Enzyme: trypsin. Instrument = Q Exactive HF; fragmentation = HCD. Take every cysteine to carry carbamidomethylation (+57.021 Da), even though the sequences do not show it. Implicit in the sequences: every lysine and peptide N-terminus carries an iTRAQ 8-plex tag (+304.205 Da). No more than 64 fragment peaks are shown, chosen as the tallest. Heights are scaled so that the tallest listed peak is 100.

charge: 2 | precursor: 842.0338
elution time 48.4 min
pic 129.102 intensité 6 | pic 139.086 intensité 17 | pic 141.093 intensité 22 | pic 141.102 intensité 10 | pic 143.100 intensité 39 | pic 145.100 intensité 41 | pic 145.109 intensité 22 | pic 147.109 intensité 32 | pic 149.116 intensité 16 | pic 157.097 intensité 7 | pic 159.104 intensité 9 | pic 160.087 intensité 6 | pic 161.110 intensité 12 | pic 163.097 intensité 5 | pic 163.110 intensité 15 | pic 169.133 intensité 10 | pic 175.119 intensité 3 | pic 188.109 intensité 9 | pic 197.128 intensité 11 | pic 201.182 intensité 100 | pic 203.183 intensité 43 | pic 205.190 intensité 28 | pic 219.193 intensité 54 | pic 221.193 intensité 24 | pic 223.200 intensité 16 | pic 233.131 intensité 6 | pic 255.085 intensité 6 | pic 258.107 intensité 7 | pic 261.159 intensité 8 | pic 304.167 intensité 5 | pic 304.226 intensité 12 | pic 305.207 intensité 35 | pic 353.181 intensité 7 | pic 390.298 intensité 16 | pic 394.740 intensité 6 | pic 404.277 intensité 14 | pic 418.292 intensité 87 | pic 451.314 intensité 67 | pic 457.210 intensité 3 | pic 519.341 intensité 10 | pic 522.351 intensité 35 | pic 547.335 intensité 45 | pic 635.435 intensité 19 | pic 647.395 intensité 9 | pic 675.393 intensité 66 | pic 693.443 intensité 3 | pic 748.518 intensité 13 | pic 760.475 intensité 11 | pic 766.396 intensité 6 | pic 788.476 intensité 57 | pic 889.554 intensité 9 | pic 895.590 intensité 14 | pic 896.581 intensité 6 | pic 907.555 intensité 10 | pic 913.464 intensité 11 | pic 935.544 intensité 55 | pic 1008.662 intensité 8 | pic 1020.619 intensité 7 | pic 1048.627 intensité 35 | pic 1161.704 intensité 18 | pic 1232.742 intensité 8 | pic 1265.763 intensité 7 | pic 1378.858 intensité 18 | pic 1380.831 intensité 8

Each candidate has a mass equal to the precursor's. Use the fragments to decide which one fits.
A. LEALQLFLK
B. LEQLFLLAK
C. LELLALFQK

B, namely LEQLFLLAK. The b and y ions that match come to 5 for A, 15 for B and 5 for C.

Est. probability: 0.99
Annotated peaks: 418.292 -> b1 | 451.314 -> y1 | 675.393 -> b3 | 788.476 -> b4 | 935.544 -> b5 | 547.335 -> b2 | 522.351 -> y2 | 1048.627 -> b6 | 635.435 -> y3 | 1161.704 -> b7 | 390.298 -> a1 | 895.590 -> y5 | 748.518 -> y4 | 760.475 -> a4 | 519.341 -> a2 | 647.395 -> a3 | 1232.742 -> b8 | 1008.662 -> y6 | 261.159 -> int(LF) | 258.107 -> int(EQ) | 1265.763 -> y8